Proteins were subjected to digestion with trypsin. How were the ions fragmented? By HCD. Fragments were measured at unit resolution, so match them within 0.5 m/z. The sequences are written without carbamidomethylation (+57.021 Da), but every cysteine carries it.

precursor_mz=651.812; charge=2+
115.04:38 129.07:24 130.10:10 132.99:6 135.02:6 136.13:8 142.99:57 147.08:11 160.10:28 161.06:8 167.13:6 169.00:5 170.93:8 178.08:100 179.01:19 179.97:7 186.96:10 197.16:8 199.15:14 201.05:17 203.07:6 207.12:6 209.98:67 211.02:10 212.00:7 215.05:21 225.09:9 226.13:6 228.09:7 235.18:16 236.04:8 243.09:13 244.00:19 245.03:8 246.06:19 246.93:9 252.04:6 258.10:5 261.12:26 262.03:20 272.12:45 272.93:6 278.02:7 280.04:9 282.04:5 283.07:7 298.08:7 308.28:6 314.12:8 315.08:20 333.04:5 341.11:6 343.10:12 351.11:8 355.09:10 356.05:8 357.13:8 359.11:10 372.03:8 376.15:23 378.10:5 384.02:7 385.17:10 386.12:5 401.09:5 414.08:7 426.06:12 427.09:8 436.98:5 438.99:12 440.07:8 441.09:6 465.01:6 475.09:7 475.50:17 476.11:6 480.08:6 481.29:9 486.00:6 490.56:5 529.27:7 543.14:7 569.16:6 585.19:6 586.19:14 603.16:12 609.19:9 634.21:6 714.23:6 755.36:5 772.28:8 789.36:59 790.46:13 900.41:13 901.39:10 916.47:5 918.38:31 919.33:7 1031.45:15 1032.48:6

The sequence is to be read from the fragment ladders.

Precursor (2+) at m/z 651.812: neutral mass 1301.609 Da.

Reading from the C-terminal end, the y series starts at water plus a proton (19.018):
y1 147.08: +128.06 = K/Q
y2 261.12: +114.04 = N
y3 376.15: +115.03 = D
y5 603.16: +227.01 = a mass that would fit A + R, or K/Q + V, or L/I + N
y(n) 789.36: +186.20 = a mass that would fit W, or A + D, or E + G, or S + V
y(n) 918.38: +129.02 = E
y(n) 1031.45: +113.07 = L/I
What is left from the last y ion to MH+: 271.17 = a mass that would fit D + R

In the b series, reading runs from the N-terminus and begins at a proton (1.007):
b2 142.99: +141.98 = maybe A + A
b3 272.12: +129.13 = E
b4 385.17: +113.05 = L/I

What the steps support is <141.98>ELE<186.20><227.01>DN(K/Q); they leave the rest open. L stands for leucine or isoleucine, which have the same mass.

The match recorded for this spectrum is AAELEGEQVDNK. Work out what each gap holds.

AA accounts for the 141.98 gap (calc. 142.074).
GE accounts for the 186.20 gap (calc. 186.064).
QV accounts for the 227.01 gap (calc. 227.127).
Calculated mass 1301.610 Da; observed 1301.609 Da.

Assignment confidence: very high
Assignments: a_2+ = 115.04, y_1-H2O+ = 129.07, b_2+ = 142.99, y_1+ = 147.08, y_2-H2O+ = 243.09, a_3+ or y_2-NH3+ = 244.00, y_2+ = 261.12, b_3+ = 272.12, y_3-NH3+ = 359.11, y_3+ = 376.15, b_4+ = 385.17, y_5-H2O+ = 585.19, y_5+ = 603.16, y_6-H2O+ = 714.23, y_7-NH3+ = 772.28, y_7+ = 789.36, y_7+ isotope = 790.46, y_8-H2O+ = 900.41, y_8+ = 918.38, y_8+ isotope = 919.33, y_9+ = 1031.45, y_9+ isotope = 1032.48